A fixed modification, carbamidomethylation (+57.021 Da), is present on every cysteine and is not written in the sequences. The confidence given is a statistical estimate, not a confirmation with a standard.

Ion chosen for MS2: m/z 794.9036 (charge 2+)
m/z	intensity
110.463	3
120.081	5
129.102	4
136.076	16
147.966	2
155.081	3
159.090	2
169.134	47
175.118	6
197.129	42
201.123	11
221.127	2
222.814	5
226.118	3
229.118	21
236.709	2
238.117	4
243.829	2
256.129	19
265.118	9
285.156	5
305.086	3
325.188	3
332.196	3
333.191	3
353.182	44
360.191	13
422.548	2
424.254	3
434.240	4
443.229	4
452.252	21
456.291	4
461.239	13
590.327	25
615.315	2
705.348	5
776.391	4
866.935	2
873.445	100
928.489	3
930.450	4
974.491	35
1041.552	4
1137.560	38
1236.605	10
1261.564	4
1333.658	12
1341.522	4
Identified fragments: 873.445: y9, 169.134: internal PV-CO, 353.182: b3, 197.129: internal PV, 1137.560: y11, 974.491: y10, 590.327: y6, 452.252: b4, 256.129: b2, 136.076: imm(Y), 360.191: internal PVY, 461.239: internal PVYT, 1333.658: y13, 1236.605: y12, 265.118: internal YT, 175.118: y1, 705.348: y7, 434.240: b4-H2O, 238.117: b2-H2O, 776.391: y8, 325.188: a3, 333.191: y3, 424.254: a4, 615.315: b5
Sequence: (fo)-NLPVYTPADSAVASR
Est. probability: 85%
Mods: formylation on the N-terminus
Elemental formula: C69H109N19O24
Theoretical neutral mass: 1587.7893 Da
Mass error: +2.1 ppm
Bonds covered: 10 of 14
Protein: Transketolase (SMACR_04018, A0A8S8ZPE7)
Residues: 346-360
Species: Sordaria macrospora
Precursor neutral mass: 1587.793 Da
Order not shown by the fragments: N1-L2, S10-V12, A13-S14

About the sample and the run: The sample is from Sordaria macrospora. Experimental condition: genotype: wild type; medium: SWG medium. Digestion: trypsin. The measurements used Q Exactive HF as the mass spectrometer and HCD for fragmentation.